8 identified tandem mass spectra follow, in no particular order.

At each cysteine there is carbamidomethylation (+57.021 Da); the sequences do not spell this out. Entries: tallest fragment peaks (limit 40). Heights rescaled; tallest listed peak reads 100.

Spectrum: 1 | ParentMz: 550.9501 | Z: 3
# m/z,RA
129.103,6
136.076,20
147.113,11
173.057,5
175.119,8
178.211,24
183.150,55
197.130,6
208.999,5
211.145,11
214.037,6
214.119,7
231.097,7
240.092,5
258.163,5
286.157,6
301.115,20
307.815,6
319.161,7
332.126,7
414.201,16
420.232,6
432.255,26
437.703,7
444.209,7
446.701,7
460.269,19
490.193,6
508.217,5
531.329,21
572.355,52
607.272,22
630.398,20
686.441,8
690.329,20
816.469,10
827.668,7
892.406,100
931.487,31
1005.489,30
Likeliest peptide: TEVNYLDGEVVWVK (0.99)
Ion assignments: 129.103: y1-H2O | 136.076: imm Y | 147.113: y1 | 173.057: internal DG | 214.119: internal VN | 231.097: b2 | 286.157: internal VW | 444.209: b4 | 531.329: y4 | 607.272: b5 | 630.398: y5 | 816.469: y7 | 892.406: b8 | 931.487: y8

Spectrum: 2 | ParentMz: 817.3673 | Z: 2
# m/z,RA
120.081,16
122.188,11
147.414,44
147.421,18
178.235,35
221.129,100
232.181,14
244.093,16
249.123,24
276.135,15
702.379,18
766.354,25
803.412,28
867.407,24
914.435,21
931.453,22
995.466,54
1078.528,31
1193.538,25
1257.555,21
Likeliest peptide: TFQDFQTTQNM(+15.99)TR (0.90)
Ion assignments: 120.081: imm F | 221.129: a2 | 244.093: internal QD | 249.123: b2 | 276.135: internal FQ | 766.354: y6 | 867.407: y7 | 995.466: y8 | 1078.528: y9-CH4SO | 1193.538: b10-H2O | 1257.555: y10

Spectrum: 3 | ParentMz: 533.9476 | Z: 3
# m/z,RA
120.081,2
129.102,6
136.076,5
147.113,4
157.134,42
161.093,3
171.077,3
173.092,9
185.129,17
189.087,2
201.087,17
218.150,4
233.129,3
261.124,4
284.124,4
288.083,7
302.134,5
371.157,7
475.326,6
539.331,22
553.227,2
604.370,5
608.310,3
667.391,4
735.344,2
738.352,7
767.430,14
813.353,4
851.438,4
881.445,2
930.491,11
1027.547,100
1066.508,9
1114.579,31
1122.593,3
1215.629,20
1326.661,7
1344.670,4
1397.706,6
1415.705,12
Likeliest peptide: ALAETSPYYESLKK (0.99)
Ion assignments: 129.102: y1-H2O | 136.076: imm Y | 147.113: y1 | 157.134: a2 | 161.093: internal TS-CO | 171.077: internal TS-H2O | 173.092: internal AE-CO | 185.129: b2 | 189.087: internal TS | 201.087: internal AE | 233.129: internal PY-CO | 261.124: internal PY | 284.124: internal AET-H2O | 302.134: internal AET | 475.326: y4 | 553.227: internal PYYE | 604.370: y5 | 767.430: y6 | 930.491: y7 | 1027.547: y8 | 1114.579: y9 | 1215.629: y10 | 1326.661: y11-H2O | 1344.670: y11 | 1397.706: y12-H2O | 1415.705: y12

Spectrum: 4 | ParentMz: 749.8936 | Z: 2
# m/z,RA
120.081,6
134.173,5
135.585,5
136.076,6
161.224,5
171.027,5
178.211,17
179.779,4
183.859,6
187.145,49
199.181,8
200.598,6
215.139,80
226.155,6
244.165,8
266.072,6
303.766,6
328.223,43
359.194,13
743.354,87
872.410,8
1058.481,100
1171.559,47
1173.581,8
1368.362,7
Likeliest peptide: TLIIWEPEASPDK (0.99)
Ion assignments: 187.145: a2 | 215.139: b2 | 328.223: b3 | 359.194: y3 | 743.354: y7 | 872.410: y8 | 1058.481: y9 | 1171.559: y10

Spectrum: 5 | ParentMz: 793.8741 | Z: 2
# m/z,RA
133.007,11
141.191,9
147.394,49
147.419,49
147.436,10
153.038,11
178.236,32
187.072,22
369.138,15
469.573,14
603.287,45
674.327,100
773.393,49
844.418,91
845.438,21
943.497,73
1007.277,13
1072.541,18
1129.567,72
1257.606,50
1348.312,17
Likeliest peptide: EAEGAGEVAVAGAGGEGR (0.90)
Ion assignments: 187.072: internal EG | 369.138: b4-H2O | 603.287: y7 | 674.327: y8 | 773.393: y9 | 844.418: y10 | 943.497: y11 | 1072.541: y12 | 1129.567: y13 | 1257.606: y15

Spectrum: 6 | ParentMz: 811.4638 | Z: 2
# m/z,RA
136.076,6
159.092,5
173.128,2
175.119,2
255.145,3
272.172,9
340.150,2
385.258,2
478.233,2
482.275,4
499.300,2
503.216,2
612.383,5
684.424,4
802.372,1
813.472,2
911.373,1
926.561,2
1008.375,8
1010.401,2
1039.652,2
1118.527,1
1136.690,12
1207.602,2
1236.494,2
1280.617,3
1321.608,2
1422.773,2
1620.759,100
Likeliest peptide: AVWEPLIEPVEVLK (0.90)
Ion assignments: 159.092: imm W | 684.424: y6 | 813.472: y7 | 926.561: y8 | 1039.652: y9 | 1136.690: y10

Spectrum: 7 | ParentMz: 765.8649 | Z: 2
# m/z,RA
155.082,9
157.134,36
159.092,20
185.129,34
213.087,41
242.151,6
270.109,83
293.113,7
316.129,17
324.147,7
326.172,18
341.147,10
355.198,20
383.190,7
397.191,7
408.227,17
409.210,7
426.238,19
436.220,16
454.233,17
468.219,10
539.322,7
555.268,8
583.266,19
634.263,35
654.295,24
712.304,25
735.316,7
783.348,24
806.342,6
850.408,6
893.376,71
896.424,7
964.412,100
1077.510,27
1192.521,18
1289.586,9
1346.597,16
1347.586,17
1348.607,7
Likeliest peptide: LAGPDLASATHWEY (0.99)
Ion assignments: 155.082: internal GP | 157.134: a2 | 159.092: imm W | 185.129: b2 | 213.087: internal PD | 242.151: b3 | 270.109: internal GPD | 293.113: y2-H2O | 316.129: internal WE | 324.147: internal HW | 326.172: internal PDL | 341.147: internal AGPD | 383.190: internal GPDL | 426.238: a5 | 436.220: b5-H2O | 454.233: b5 | 634.263: y4 | 735.316: y5 | 806.342: y6 | 893.376: y7 | 964.412: y8 | 1077.510: y9 | 1192.521: y10 | 1289.586: y11 | 1346.597: y12

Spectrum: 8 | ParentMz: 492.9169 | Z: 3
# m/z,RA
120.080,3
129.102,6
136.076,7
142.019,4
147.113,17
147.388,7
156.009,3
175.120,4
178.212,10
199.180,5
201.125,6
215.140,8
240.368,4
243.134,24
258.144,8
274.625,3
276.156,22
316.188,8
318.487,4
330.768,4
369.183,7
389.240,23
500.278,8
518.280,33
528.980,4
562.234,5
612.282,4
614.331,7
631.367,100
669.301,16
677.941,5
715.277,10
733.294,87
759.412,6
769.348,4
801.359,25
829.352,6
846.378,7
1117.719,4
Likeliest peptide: M(+15.99)REENGIIEIEK (0.99)
Ion assignments: 129.102: y1-H2O | 147.113: y1 | 215.140: internal IE-CO | 243.134: internal IE | 258.144: y2-H2O | 276.156: y2 | 316.188: y5²⁺ | 389.240: y3 | 500.278: y4-H2O | 518.280: y4 | 562.234: b4 | 631.367: y5 | 715.277: b6-H2O | 733.294: b6 | 829.352: b7-NH3 | 846.378: b7

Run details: Species listed for the study: Spodoptera frugiperda and Trichoplusia ni. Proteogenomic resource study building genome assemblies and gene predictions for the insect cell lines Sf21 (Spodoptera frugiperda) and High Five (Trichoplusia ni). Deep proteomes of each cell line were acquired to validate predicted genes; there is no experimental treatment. Digestion enzyme: trypsin. Fragment m/z values are singly charged equivalents where a charge could be assigned, and as recorded otherwise.